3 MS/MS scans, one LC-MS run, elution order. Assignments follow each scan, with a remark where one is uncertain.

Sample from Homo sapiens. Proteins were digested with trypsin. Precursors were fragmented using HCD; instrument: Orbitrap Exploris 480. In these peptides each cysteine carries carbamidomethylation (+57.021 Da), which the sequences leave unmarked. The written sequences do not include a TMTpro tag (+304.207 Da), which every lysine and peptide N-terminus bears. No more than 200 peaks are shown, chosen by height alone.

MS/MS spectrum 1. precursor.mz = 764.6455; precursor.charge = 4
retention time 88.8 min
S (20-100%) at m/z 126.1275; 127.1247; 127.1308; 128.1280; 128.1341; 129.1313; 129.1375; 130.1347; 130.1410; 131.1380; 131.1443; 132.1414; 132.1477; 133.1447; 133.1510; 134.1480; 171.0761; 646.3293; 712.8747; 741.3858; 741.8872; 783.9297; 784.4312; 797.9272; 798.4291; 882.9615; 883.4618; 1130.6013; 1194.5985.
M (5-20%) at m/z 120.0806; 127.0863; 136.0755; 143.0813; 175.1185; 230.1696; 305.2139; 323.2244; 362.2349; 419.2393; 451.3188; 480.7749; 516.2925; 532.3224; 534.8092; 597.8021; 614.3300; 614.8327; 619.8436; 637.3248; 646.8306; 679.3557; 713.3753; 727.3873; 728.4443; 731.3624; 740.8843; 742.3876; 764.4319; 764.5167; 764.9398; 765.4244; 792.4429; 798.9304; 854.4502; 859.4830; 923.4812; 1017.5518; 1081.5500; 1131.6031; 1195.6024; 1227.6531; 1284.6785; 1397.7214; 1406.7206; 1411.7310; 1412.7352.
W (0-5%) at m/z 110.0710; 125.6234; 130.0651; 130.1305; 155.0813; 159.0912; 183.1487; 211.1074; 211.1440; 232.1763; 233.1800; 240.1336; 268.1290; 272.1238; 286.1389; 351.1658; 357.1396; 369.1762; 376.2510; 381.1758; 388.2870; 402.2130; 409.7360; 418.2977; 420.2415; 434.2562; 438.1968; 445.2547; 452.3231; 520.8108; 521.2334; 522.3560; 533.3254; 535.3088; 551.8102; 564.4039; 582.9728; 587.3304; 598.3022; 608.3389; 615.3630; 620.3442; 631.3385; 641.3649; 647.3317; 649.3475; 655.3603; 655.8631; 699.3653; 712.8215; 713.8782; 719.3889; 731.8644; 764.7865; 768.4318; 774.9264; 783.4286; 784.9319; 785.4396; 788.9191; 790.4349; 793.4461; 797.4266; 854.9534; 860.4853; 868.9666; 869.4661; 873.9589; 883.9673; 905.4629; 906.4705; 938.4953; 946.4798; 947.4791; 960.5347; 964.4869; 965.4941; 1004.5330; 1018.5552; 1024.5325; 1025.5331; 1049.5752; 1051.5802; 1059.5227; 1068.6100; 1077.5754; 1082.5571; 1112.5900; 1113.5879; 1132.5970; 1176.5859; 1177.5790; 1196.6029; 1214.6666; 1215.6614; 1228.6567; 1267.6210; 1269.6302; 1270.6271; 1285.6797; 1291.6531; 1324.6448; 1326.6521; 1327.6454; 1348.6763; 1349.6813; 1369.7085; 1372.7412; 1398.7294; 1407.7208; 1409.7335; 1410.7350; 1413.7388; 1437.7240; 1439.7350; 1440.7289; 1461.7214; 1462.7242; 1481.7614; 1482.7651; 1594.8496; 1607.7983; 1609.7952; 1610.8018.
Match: GPP(ox)GRP(ox)GLP(ox)GADGLP(ox)GPP(ox)GTMLM(ox)LPFR
Estimated confidence: 70%
Runners-up: anything else 30%
Precursor neutral mass: 3054.553 Da
Peak labels:
ion	m/z
y1	175.1185
y3	419.2393
y4	532.3224
y5	679.3557
y6	792.4429
y7	923.4812
y8	1024.5325
y9	1081.5500
y10	1194.5985
y10++	597.8021
y11	1291.6531
y11++	646.3293
y12	1348.6763
y13	1461.7214
y13++	731.3624
b1	362.2349
b8	1068.6100
b8++	534.8092
b10++	619.8436
b11++	655.3603
b12++	712.8747
b13	1481.7614
b13++	741.3858
b14	1594.8496
b14++	797.9272
b15++	854.4502
b16++	882.9615
y3-NH3	402.2130
y5-CH4SO	615.3630
y6-CH4SO	728.4443
y7-CH4SO	859.4830
y8-CH4SO	960.5347
y9-CH4SO	1017.5518
y10-CH4SO	1130.6013
y10-H2O	1176.5859
y11-CH4SO	1227.6531
y11-CH4SO++	614.3300
y11-H2O++	637.3248
y12-CH4SO	1284.6785
y13-CH4SO	1397.7214
y13-CH4SO++	699.3653
b5-NH3	768.4318
b7-NH3	938.4953
b8-NH3	1051.5802
b12-H2O	1406.7206
b14-H2O++	788.9191
b16-H2O++	873.9589
internal GP-CO	127.0863
internal P(ox)G-CO	143.0813
internal GP	155.0813
internal P(ox)G	171.0761
internal LP-CO	183.1487
internal PP(ox)	211.1074
internal LP	211.1440
internal PP(ox)G	268.1290
internal P(ox)GT	272.1238
internal DGL	286.1389
internal P(ox)GAD	357.1396
internal PP(ox)GT	369.1762
internal P(ox)GPP(ox)	381.1758
internal P(ox)GPP(ox)G	438.1968
immonium F	120.0806
tag ion	305.2139
tag reporter	126.1275
tag reporter	127.1247
tag reporter	127.1308
tag reporter	128.1280
tag reporter	128.1341
tag reporter	129.1313
tag reporter	129.1375
tag reporter	130.1305
tag reporter	130.1347
tag reporter	130.1410
tag reporter	131.1380
tag reporter	131.1443
tag reporter	132.1414
tag reporter	132.1477
tag reporter	133.1447
tag reporter	133.1510
tag reporter	134.1480
y3 isotope	420.2415
y4 isotope	533.3254
b8++ isotope	535.3088
y10++ isotope	598.3022
y11-CH4SO++ isotope	614.8327
b10++ isotope	620.3442
y11++ isotope	646.8306
y11++ 2nd isotope	647.3317
b11++ isotope	655.8631
b12++ isotope	713.3753
b12++ 2nd isotope	713.8782
y13++ isotope	731.8644
b13++ isotope	741.8872
b13++ 2nd isotope	742.3876
y6 isotope	793.4461
b14++ isotope	798.4291
b14++ 2nd isotope	798.9304
b15++ isotope	854.9534
y7-CH4SO isotope	860.4853
b16++ isotope	883.4618
b16++ 2nd isotope	883.9673
y9-CH4SO isotope	1018.5552
y8 isotope	1025.5331
y9 isotope	1082.5571
y10-CH4SO isotope	1131.6031
y10-CH4SO 2nd isotope	1132.5970
y10-H2O isotope	1177.5790
y10 isotope	1195.6024
y10 2nd isotope	1196.6029
y11-CH4SO isotope	1228.6567
y12-CH4SO isotope	1285.6797
y12 isotope	1349.6813
y13-CH4SO isotope	1398.7294
b12-H2O isotope	1407.7208
y13 isotope	1462.7242
b13 isotope	1482.7651

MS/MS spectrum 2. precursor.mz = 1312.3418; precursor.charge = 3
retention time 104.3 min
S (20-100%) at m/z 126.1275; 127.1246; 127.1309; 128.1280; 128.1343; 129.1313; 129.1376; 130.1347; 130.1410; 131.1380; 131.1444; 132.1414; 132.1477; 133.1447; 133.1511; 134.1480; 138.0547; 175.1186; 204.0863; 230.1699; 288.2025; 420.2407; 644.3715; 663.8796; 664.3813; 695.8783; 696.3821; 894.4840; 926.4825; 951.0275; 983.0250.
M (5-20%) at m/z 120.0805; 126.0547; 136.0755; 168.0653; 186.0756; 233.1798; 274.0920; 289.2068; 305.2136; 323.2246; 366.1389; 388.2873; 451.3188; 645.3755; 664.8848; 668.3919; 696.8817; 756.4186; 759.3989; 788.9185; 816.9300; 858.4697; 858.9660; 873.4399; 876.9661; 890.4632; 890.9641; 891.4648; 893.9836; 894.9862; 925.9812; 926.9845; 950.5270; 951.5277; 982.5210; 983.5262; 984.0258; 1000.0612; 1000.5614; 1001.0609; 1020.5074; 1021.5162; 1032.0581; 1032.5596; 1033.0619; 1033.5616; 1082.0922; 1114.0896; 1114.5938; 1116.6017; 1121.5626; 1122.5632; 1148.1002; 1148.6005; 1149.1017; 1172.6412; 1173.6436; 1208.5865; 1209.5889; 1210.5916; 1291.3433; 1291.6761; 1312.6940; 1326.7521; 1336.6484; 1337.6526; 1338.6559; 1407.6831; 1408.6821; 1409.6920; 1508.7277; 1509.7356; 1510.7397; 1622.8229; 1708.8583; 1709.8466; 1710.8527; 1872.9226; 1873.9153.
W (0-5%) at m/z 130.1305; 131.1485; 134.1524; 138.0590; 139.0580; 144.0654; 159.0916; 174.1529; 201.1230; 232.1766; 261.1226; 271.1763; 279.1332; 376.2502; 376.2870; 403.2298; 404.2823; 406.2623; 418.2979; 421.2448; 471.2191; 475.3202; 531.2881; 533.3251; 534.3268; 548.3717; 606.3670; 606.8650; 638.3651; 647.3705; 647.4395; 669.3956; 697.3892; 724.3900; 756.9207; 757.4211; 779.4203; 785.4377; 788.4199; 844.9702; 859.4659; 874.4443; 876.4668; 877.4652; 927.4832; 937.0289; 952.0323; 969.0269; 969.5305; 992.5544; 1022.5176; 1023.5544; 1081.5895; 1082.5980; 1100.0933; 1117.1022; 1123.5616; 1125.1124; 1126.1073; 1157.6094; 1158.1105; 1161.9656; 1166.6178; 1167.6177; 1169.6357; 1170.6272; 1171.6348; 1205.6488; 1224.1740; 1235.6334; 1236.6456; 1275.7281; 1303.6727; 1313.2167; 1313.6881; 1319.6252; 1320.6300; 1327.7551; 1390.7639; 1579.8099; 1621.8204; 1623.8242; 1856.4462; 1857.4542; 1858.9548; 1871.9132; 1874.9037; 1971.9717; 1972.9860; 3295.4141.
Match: DLYM(ox)KN(deam)GQGFALVYSITAQSTFNDLQDLR selected as M+1
Estimated confidence: 90%
Modified residues: oxidation on M4 and deamidation on N6; Calculated monoisotopic mass: 3933.0116 Da; Share of listed intensity explained: 74%; Bond coverage: 27 of 28; Precursor neutral mass: 3934.004 Da (M+1 peak); Order not fixed by the main ion series: M4-K5
Peak labels:
ion	m/z
y1	175.1186
y2	288.2025
y3	403.2298
y4	531.2881
y5	644.3715
y6	759.3989
y7	873.4399
y8	1020.5074
y9	1121.5626
y10	1208.5865
y11	1336.6484
y12	1407.6831
y13	1508.7277
y14	1621.8204
y15	1708.8583
y16	1871.9132
b1	420.2407
b2	533.3251
b3	696.3821
b5	1275.7281
b5++	638.3651
b6++	695.8783
b7++	724.3900
b8++	788.4199
b9++	816.9300
b10++	890.4632
b11++	925.9812
b12++	982.5210
b13++	1032.0581
y2-NH3	271.1763
y11-NH3	1319.6252
b6-CH4SO	1326.7521
b8-H2O++	779.4203
b13-NH3++	1023.5544
b15-H2O++	1148.1002
b23-NH3++	1579.8099
a3	668.3919
internal NDLQ	471.2191
immonium F	120.0805
immonium Y	136.0755
tag ion	305.2136
tag reporter	126.1275
tag reporter	127.1246
tag reporter	127.1309
tag reporter	128.1280
tag reporter	128.1343
tag reporter	129.1313
tag reporter	129.1376
tag reporter	130.1305
tag reporter	130.1347
tag reporter	130.1410
tag reporter	131.1380
tag reporter	131.1444
tag reporter	131.1485
tag reporter	132.1414
tag reporter	132.1477
tag reporter	133.1447
tag reporter	133.1511
tag reporter	134.1480
tag reporter	134.1524
y2 isotope	289.2068
b1 isotope	421.2448
b2 isotope	534.3268
y5 isotope	645.3755
a3 isotope	669.3956
b3 isotope	697.3892
b8++ isotope	788.9185
y7 isotope	874.4443
b10++ isotope	890.9641
b10++ 2nd isotope	891.4648
b11++ isotope	926.4825
b11++ 2nd isotope	926.9845
b11++ 3rd isotope	927.4832
b12++ isotope	983.0250
b12++ 2nd isotope	983.5262
b12++ 3rd isotope	984.0258
y8 isotope	1021.5162
y8 2nd isotope	1022.5176
b13++ isotope	1032.5596
b13++ 2nd isotope	1033.0619
b13++ 3rd isotope	1033.5616
y9 isotope	1122.5632
y9 2nd isotope	1123.5616
b15-H2O++ isotope	1148.6005
b15-H2O++ 2nd isotope	1149.1017
y10 isotope	1209.5889
y10 2nd isotope	1210.5916
y11-NH3 isotope	1320.6300
b6-CH4SO isotope	1327.7551
y11 isotope	1337.6526
y11 2nd isotope	1338.6559
y12 isotope	1408.6821
y12 2nd isotope	1409.6920
y13 isotope	1509.7356
y13 2nd isotope	1510.7397
y14 isotope	1622.8229
y14 2nd isotope	1623.8242
y16 isotope	1872.9226
y16 2nd isotope	1873.9153
y16 3rd isotope	1874.9037

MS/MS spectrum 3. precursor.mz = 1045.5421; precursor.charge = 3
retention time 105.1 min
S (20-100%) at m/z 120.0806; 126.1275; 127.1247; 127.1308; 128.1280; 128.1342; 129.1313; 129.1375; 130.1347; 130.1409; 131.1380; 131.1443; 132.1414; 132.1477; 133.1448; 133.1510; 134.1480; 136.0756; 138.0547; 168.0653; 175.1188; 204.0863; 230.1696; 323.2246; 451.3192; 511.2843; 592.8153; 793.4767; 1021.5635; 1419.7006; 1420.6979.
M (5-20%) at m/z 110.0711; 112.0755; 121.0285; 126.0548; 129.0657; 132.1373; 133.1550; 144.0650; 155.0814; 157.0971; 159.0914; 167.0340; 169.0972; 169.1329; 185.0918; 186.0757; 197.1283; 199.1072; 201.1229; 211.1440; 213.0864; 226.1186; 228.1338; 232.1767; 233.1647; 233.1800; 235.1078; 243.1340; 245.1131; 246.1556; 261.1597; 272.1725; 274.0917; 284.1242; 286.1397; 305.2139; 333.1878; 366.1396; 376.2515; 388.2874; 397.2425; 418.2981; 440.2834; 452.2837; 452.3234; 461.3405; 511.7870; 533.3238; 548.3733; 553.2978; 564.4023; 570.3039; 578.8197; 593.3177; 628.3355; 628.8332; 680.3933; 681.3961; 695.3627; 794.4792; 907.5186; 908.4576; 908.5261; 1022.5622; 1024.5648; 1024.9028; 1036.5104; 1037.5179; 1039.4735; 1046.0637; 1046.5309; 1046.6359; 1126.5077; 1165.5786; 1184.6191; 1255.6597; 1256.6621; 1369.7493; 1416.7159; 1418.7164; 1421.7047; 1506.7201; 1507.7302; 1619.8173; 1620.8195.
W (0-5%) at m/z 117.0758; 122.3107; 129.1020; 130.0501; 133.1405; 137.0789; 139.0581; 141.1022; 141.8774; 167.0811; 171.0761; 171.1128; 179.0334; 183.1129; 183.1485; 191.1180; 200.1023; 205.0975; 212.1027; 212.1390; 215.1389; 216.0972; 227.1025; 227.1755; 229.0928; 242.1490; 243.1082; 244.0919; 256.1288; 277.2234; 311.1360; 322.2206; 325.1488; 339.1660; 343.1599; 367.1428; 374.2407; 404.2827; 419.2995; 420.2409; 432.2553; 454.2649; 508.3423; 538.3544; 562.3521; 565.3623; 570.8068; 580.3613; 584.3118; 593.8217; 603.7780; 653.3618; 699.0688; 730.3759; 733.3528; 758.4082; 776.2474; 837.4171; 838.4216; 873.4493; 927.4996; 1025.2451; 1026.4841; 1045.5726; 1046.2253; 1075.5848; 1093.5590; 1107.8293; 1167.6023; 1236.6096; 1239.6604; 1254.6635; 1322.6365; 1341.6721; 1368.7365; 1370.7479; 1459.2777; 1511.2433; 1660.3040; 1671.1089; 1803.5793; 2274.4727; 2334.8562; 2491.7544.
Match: IDFLNNYALFLSPSAQQASW(kyn)QVSAR
Estimated confidence: 85%
Runners-up: anything else 15%
Modified residues: oxidation to kynurenine on W20; Calculated monoisotopic mass: 3133.6157 Da; Share of listed intensity explained: 63%; Bond coverage: 20 of 24; Precursor neutral mass: 3133.604 Da; Order not fixed by the main ion series: S14-Q16, S19-Q21
Peak labels:
ion	m/z
y1	175.1188
y2	246.1556
y3	333.1878
y4	432.2553
y7	837.4171
y8	908.4576
y9	1036.5104
y12	1322.6365
y13	1419.7006
y14	1506.7201
y15	1619.8173
b1	418.2981
b2	533.3238
b3	680.3933
b4	793.4767
b5	907.5186
b6	1021.5635
b7	1184.6191
b8	1255.6597
b9	1368.7365
b7-NH3	1167.6023
internal PSA	256.1288
internal SPSA	343.1599
internal LFL	374.2407
immonium F	120.0806
immonium Y	136.0756
immonium W	159.0914
tag ion	305.2139
tag reporter	126.1275
tag reporter	127.1247
tag reporter	127.1308
tag reporter	128.1280
tag reporter	128.1342
tag reporter	129.1313
tag reporter	129.1375
tag reporter	130.1347
tag reporter	130.1409
tag reporter	131.1380
tag reporter	131.1443
tag reporter	132.1373
tag reporter	132.1414
tag reporter	132.1477
tag reporter	133.1405
tag reporter	133.1448
tag reporter	133.1510
tag reporter	133.1550
tag reporter	134.1480
immonium Y isotope	137.0789
b1 isotope	419.2995
b3 isotope	681.3961
b4 isotope	794.4792
y7 isotope	838.4216
b5 isotope	908.5261
b6 isotope	1022.5622
y9 isotope	1037.5179
b8 isotope	1256.6621
b9 isotope	1369.7493
b9 2nd isotope	1370.7479
y13 isotope	1420.6979
y13 2nd isotope	1421.7047
y14 isotope	1507.7302
y15 isotope	1620.8195